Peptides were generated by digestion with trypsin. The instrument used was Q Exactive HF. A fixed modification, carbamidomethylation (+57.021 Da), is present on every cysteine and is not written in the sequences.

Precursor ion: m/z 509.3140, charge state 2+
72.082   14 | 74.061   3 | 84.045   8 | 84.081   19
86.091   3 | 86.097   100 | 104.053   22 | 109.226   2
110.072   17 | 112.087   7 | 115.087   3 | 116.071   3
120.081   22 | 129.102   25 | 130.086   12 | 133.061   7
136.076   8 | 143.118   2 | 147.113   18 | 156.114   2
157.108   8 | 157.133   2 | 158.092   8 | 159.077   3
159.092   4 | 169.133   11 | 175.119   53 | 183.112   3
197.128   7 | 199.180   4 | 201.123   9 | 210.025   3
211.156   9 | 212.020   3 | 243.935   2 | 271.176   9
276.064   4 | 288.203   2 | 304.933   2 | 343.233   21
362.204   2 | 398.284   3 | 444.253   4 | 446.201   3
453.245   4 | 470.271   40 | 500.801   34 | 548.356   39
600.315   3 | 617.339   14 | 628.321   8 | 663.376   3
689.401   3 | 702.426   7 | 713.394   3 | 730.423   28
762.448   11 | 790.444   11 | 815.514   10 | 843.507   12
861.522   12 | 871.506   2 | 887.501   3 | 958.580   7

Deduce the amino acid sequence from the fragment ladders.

Charge 2+ and m/z 509.3140 put the neutral mass of the precursor at 1016.613 Da.

Reading from the C-terminal end, the y series starts at water plus a proton (19.018):
y1 175.119: +156.101 = R
y2 288.203: +113.084 = L/I
y4 548.356: +260.153 = a gap that may be F + L/I (this step gives no order)
y5 663.376: +115.020 = D
y6 762.448: +99.072 = V
y7 861.522: +99.074 = V
What remains between the final y ion and the whole peptide (MH+)? 156.10 = R

We read the b series from the N-terminus, starting from a proton (1.007):
b? 470.271: +469.264 = an unresolved gap
b? 617.339: +147.068 = F
b? 730.423: +113.084 = L/I
b? 843.507: +113.084 = L/I
Remaining mass between the last b ion and MH+ - H2O: 156.10 = R

Matched to RVVDFLIR, 1016.613 Da calc. The ladders do not distinguish L from I.

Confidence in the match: 99%
Annotation: 86.097 (imm. L/I); 175.119 (y1); 470.271 (b4); 548.356 (y4); 500.801 (precursor-NH3^2); 730.423 (b6); 120.081 (imm. F); 617.339 (b5); 72.082 (imm. V); 861.522 (y7); 843.507 (b7); 762.448 (y6); 815.514 (a7); 271.176 (y2-NH3); 157.108 (y1-H2O); 158.092 (y1-NH3); 702.426 (a6); 112.087 (imm. R-NH3); 453.245 (b4-NH3); 600.315 (b5-NH3); 713.394 (b6-NH3); 663.376 (y5); 288.203 (y2)